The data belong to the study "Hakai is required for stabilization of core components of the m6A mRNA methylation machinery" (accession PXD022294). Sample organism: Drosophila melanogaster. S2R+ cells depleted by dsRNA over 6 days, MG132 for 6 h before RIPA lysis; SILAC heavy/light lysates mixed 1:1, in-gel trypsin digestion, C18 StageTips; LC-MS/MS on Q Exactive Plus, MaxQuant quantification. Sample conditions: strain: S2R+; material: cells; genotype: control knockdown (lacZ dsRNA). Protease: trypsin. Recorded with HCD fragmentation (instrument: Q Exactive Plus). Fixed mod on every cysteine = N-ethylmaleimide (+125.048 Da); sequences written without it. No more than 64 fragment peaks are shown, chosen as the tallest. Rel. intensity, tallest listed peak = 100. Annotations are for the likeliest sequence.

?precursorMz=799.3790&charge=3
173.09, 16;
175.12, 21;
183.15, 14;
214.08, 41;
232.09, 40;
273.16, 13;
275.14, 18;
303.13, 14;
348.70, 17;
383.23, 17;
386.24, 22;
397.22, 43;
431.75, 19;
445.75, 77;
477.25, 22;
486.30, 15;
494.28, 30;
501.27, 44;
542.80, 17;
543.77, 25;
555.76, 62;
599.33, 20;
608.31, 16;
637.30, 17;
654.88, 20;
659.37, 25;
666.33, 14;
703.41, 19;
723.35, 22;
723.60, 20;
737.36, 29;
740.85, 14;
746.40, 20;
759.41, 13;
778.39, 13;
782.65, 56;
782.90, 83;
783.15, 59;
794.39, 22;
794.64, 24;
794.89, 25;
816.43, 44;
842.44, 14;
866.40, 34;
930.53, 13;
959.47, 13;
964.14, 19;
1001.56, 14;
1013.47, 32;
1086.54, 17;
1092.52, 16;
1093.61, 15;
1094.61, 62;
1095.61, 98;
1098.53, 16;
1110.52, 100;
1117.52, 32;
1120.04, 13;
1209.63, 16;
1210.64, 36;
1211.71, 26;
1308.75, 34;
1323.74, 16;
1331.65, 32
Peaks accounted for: 175.12 = y1, 608.31 = y5, 737.36 = y6, 866.40 = y7, 1013.47 = y8, 1110.52 = y9, 555.76 = y9++, 637.30 = y10++, 1098.53 = y18++, 173.09 = a2
Hits: {"EAPGKHFEINYPFEEFQTGR": "fairly high"}
Modifications: none
Molecular formula: C110H154N28O33
Explained intensity: 19%
Bonds covered: 8 of 19
Source protein: RE39339p (Pdpr, Q8MQN6)
Location: 463-482
Protein's organism: Drosophila melanogaster
Measured neutral mass: 2395.115 Da
Order not shown by the fragments: E1-A2, P3-N10, F16-G19
Likely co-fragmented peptide: VVRPM(ox)PPPPPPPIAALSPGLASSK, 3+, precursor 798.12. Ions: 599.33 = b5, 659.37 = y7, 746.40 = y8, 930.53 = y10, 1001.56 = y11, 1308.75 = y14